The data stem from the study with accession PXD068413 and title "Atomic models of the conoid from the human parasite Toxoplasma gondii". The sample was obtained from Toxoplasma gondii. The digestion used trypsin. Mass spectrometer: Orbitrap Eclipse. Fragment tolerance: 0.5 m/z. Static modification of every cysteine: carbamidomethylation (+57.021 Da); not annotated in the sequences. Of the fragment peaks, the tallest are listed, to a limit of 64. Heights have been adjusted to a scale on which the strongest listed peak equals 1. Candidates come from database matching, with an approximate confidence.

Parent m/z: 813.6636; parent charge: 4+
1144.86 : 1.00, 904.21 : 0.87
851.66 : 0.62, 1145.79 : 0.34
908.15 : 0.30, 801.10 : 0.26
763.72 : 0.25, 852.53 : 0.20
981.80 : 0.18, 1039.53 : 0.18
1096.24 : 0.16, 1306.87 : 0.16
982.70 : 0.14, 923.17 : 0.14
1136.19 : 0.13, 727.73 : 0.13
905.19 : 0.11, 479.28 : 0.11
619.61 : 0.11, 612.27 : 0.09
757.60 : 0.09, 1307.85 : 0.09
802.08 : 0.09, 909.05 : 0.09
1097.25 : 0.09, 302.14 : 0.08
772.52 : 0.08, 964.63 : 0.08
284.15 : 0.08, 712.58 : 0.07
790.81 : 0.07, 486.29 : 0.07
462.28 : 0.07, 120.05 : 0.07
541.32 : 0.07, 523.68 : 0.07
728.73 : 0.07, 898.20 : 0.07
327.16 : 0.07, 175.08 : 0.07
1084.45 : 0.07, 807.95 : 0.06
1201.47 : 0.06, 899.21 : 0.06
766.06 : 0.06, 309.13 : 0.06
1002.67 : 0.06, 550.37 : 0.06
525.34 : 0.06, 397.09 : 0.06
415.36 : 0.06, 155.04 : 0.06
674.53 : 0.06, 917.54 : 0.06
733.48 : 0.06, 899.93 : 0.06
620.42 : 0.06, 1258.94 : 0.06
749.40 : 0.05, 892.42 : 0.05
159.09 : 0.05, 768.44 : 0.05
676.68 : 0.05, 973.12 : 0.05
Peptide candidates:
* ATELAGPPNLPNDFLTFTDVETETRHPIR (confident, 99%)
Formula: C144H223N39O47
Monoisotopic mass: 3250.6259 Da
Error: -0.2 ppm
Intensity explained: 59%
Organism: Toxoplasma gondii
Measured neutral mass: 3250.625 Da
Order not shown by the fragments: A1-E3, P8-L10, N12-D13, T16-F17, T18-D19, V20-I28
Matched peaks: 120.05 [immonium F], 155.04 [b2-H2O], 175.08 [y1], 284.15 [b3-H2O], 302.14 [b3], 415.36 [b4], 486.29 [b5], 525.34 [b6-H2O], 612.27 [a7], 619.61 [y10^2], 727.73 [y12^2], 757.60 [y19-H2O^3], 763.72 [y19^3], 801.10 [y13^2 or y20^3], 851.66 [y14^2], 904.21 [y23^3], 908.15 [y15^2], 923.17 [y24^3], 964.63 [b10], 981.80 [y16^2], 1096.24 [y18^2], 1144.86 [y19^2], 1306.87 [y22^2]